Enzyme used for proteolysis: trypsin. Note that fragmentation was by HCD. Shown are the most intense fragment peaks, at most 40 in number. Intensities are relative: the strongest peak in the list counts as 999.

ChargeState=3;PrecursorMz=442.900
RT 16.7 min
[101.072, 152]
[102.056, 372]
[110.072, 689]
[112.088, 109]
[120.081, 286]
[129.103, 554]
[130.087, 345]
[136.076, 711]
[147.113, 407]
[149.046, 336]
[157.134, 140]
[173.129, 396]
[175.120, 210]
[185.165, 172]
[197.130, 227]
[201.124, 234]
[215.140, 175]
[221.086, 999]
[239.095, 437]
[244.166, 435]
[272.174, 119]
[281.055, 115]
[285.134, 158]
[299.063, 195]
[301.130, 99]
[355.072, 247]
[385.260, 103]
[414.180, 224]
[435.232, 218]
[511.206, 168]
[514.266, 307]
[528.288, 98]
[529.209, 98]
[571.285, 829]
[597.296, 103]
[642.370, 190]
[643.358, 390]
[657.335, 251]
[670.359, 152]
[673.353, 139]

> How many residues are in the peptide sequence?
Length: 11 residues.

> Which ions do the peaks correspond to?
ion	m/z
y1	147.11
y2	244.17
y4	528.29
y5	657.34
b4	514.27
b5	571.29
b6	670.36
y1-18	129.10
y1-17	130.09
int EFH	414.18
immonium E	102.06
immonium H	110.07
immonium R-17	112.09
immonium F	120.08

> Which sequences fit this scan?
1. RIEDGVEFHPK: 99%

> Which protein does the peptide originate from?
Oxysterol-binding protein homolog 6 (OSH6, Q02201), residues 365 to 375.

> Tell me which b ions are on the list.
b4, b5 and b6.

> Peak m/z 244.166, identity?
At m/z 244.166 the ion is y2, which denotes the last 2 residues (PK), charge 1+.